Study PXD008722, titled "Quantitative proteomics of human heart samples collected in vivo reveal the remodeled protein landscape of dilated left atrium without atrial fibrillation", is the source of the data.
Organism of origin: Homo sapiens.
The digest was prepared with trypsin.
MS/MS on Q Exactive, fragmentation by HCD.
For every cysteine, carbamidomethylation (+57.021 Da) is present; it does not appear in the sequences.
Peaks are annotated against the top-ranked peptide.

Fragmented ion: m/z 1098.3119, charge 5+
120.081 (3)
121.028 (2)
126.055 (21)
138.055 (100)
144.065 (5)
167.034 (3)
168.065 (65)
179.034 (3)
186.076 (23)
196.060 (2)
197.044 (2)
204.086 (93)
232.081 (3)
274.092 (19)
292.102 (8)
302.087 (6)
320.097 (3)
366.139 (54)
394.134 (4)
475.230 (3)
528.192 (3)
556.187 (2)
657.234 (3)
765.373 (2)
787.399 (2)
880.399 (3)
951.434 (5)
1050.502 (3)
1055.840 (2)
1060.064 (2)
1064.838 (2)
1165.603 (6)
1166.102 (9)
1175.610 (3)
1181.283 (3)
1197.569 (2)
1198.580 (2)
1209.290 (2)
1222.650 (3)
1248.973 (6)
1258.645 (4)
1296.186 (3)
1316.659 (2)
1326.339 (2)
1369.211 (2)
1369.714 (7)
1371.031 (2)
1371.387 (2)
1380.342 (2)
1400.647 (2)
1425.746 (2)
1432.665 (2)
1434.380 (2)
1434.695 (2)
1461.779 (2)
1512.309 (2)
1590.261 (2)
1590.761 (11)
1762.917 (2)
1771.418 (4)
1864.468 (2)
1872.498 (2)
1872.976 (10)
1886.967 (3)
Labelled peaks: none made
Rank 1: unassigned
Measured neutral mass: 5486.523 Da